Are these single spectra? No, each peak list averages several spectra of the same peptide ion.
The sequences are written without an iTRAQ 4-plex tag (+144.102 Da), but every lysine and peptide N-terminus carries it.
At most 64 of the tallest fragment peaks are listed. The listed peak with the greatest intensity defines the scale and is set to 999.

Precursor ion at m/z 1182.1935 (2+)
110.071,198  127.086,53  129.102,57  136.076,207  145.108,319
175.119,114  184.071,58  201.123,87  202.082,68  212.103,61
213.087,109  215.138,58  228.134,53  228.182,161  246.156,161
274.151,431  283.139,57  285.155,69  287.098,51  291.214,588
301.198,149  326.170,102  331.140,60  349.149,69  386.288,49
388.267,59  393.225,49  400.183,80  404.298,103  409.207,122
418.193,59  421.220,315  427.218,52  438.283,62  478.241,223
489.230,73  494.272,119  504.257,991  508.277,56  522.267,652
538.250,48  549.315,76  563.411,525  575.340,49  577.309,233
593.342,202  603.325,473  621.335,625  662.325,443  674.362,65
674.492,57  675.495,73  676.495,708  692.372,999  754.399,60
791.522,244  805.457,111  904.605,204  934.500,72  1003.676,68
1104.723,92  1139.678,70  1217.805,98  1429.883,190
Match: EFTVAIEPDITVLDLKK
Match probability: 0.99
Not ruled out: -
Elemental formula: C101[13C]9H183N22[15N]3O31 | Explained intensity: 72% | Backbone bonds with an ion: 15 of 16
Explained peaks: b5 (692.372), b3-18 (504.257), y3 (676.495), b3 (522.267), b4 (621.335), y1 (291.214), y2 (563.411), b4-18 (603.325), b1 (274.151), tag ion (145.108), b2 (421.220), y4 (791.522), y5 (904.605), a4 (593.342), y10 (1429.883), a1 (246.156), a3 (494.272), b6 (805.457), int(PD) (213.087), int(PDI) (326.170), y8 (1217.805), y7 (1104.723), int(TV) (201.123), b7 (934.500), y6 (1003.676), b5-18 (674.362), int(IT) (215.138), int(PDIT) (427.218), a2 (393.225), int(LK) (386.288)

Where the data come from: The sample material stems from Plasmodium falciparum. Fragmentation by HCD.